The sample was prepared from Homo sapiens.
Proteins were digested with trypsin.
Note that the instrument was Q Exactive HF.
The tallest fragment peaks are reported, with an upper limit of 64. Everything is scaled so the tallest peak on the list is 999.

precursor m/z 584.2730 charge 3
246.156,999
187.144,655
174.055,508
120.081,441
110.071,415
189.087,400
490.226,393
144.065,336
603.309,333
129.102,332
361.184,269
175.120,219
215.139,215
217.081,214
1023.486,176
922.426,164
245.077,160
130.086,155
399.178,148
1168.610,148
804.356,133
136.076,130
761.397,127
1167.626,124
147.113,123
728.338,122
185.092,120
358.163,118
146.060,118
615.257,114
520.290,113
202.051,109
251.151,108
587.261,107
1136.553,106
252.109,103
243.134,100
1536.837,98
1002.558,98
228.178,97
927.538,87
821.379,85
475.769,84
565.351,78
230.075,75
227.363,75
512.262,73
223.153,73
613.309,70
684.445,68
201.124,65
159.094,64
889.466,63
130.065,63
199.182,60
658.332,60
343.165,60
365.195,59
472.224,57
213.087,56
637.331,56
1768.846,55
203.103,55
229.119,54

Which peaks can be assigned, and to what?
  175.120 y1 +R
  246.156 y2 +A
  361.184 y3 +D
  490.226 y4 +E
  603.309 y5 +L
  821.379 y6 +W(+31.99)
  922.426 y7 +T
  1023.486 y8 +T
  1136.553 y9 +L
  217.081 b2 +DT
  615.257 b5 +FNH
  728.338 b6 +L
  804.356 y6-NH3
  189.087 a2
  587.261 a5
  185.092 int(TT-H2O)
  187.144 int(LT-CO)
  203.103 int(TT)
  215.139 int(LT)
  243.134 int(LE)
  245.077 int(ED)
  251.151 int(HL)
  252.109 int(NH)
  358.163 int(LED)
  365.195 int(NHL)
  399.178 int(FNH)
  512.262 int(FNHL)
  110.071 imm. H
  120.081 imm. F
  159.094 imm. W

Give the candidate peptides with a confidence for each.
DTFNHLTTW(+31.99)LEDAR (0.90)